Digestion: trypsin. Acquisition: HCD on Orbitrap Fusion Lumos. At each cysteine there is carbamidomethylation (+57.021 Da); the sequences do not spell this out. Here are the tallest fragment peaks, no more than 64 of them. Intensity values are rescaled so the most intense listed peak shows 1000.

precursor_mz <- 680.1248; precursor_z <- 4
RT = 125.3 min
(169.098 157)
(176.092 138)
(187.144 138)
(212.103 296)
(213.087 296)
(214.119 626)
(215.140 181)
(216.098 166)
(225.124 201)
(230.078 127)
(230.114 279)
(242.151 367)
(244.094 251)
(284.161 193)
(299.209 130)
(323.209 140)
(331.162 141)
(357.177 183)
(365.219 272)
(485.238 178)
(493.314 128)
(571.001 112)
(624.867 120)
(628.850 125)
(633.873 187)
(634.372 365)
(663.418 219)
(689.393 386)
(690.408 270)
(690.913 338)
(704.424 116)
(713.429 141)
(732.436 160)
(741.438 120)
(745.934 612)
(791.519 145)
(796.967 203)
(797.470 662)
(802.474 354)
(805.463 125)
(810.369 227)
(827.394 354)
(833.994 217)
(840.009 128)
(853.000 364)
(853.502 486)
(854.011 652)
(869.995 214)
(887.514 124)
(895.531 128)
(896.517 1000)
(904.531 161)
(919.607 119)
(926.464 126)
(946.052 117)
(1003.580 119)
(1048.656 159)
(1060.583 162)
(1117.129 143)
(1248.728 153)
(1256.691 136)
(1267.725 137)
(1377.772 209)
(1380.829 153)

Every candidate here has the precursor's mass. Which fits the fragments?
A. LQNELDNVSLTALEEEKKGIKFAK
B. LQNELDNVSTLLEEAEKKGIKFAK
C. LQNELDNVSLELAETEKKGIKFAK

Choice B, LQNELDNVSTLLEEAEKKGIKFAK. How many b and y ions does each candidate match? 16 for A, 21 for B and 15 for C.

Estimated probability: 0.99
Matched peaks:
y16^2	896.517
y15^2 iso2	854.011
internal-NV	214.119
y13^2	745.934
y15^2 iso1	853.502
y12^2	689.393
b2	242.151
y15^2	853.000
y14^2	802.474
b7	827.394
y3	365.219
internal-NE	244.094
b7-17	810.369
y6	663.418
y12	1377.772
b2-17	225.124
internal-NEL	357.177
internal-TL	215.140
b4	485.238
internal-NE-28	216.098
y19^2	1060.583
y9	1048.656
y11	1248.728
y7	791.519
y20^2	1117.129
internal-TL-28	187.144
internal-KGI	299.209
y4	493.314
internal-DN	230.078
b8	926.464
y16-18^2	887.514
y11^2	624.867
y8	919.607
y17^2	946.052